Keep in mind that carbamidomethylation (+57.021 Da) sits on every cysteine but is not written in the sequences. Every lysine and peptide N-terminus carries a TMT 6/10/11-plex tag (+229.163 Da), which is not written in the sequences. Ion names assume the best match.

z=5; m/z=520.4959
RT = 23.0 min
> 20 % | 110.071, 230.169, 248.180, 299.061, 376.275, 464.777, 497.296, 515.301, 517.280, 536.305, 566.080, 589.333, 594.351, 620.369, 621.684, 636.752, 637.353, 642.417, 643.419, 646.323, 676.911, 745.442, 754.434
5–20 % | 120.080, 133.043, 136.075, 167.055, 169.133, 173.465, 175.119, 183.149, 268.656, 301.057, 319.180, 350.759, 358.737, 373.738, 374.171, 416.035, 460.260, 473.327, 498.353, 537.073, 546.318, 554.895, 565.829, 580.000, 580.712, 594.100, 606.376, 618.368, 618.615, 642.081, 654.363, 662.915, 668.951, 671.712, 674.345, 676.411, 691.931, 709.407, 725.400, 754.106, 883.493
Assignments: 376.275 y1+ +K, 536.305 y2+ +C, 268.656 y2++, 637.353 y3+ +T, 319.180 y3++, 358.737 b2++ +EK, 464.777 b4++ +PD, 515.301 b5++ +T, 620.369 b7++ +PL, 676.911 b8++ +L, 745.442 b9++ +H, 497.296 b9+++, 546.318 b10+++ +F, 883.493 b11++ +E, 589.333 b11+++, 621.684 b12+++ +P, 374.171 FEP internal, 110.071 imm. H, 120.080 imm. F, 133.043 imm. C(cam), 230.169 intact tag
Peptide candidates:
* EKPDTPLLHFEPVTCK: 0.99
PTMs: only the fixed ones
Elemental formula: C110[13C]12H195N24[15N]3O32S
Calculated monoisotopic mass: 2597.4496 Da
Matched intensity: 56%
Bonds covered: 12 of 15
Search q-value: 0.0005
Protein match: Protein transport protein SEC23 (CTHT_0066370, G0SGH7)
Residues: 49-64
Species: Chaetomium thermophilum

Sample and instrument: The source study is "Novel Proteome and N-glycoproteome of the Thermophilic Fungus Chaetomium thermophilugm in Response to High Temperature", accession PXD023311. Origin (species): Thermochaetoides thermophila. The peptides result from digestion with trypsin. Recorded with HCD fragmentation (instrument: Q Exactive Plus).